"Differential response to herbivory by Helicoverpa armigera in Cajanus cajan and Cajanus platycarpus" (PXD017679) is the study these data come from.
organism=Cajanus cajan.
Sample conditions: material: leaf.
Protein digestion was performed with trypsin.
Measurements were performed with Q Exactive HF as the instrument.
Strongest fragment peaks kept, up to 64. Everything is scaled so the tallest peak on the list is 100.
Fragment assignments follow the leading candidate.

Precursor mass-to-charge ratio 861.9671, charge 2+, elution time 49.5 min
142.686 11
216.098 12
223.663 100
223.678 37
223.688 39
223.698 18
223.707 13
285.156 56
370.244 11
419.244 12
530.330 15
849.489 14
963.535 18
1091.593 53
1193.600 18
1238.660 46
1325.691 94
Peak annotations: 1325.691 y10, 285.156 b3, 1091.593 y8, 1238.660 y9, 963.535 y7, 1193.600 b10, 530.330 y4, 849.489 y6
Assignment: IGNLSFQNYRPTK[+57.0215]K (70%) or something else (30%)
Observed mass: 1721.920 Da